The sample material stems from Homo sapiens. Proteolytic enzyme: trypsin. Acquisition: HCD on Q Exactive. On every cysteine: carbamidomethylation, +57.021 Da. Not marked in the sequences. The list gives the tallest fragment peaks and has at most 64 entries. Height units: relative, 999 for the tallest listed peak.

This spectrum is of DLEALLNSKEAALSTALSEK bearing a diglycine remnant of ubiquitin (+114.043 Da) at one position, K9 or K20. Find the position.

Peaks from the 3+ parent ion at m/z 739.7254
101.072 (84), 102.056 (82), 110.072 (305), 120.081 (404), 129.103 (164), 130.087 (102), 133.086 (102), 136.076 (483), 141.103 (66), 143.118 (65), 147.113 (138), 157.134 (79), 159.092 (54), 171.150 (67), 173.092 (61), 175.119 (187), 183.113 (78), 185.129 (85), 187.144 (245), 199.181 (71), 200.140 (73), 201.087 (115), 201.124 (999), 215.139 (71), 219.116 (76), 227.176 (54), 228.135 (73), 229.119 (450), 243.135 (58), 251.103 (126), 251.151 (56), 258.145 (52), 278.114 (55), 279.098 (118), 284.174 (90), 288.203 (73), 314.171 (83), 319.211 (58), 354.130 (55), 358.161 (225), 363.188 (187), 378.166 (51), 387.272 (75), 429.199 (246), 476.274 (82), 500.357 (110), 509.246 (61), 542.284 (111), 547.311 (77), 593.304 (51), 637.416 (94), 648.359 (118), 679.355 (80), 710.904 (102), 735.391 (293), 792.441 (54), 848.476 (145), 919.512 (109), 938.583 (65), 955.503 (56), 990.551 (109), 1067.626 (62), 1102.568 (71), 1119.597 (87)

Agreement with y3 at 363.188, y7 at 735.391 and y8 at 848.476 is found for K9 but not for K20. The modified residue is K9: DLEALLNSK[GG]EAALSTALSEK.

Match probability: 0.99
Explained peaks:
| m/z | ion |
|---|---|
| 201.12 | a2 |
| 229.12 | b2 |
| 735.39 | y7 |
| 429.20 | b4 |
| 358.16 | b3 |
| 363.19 | y3 |
| 129.10 | y1-H2O |
| 848.48 | y8 |
| 147.11 | y1 |
| 648.36 | y6 |
| 201.09 | int. EA |
| 542.28 | b5 |
| 990.55 | y10 |
| 919.51 | y9 |
| 130.09 | y1-NH3 |
| 1119.60 | y11 |
| 185.13 | int. AL |
| 314.17 | int. LEA |
| 102.06 | immonium E |
| 476.27 | y4 |
| 157.13 | int. AL-CO |
| 547.31 | y5 |
| 228.14 | int. LN |
| 200.14 | int. LN-CO |
| 1102.57 | y11-NH3 |
| 199.18 | int. LL-CO |
| 215.14 | int. LE-CO |
| 173.09 | y3-H2O^2 |
| 243.14 | int. LE |
| 227.18 | int. LL |
| 258.15 | y2-H2O |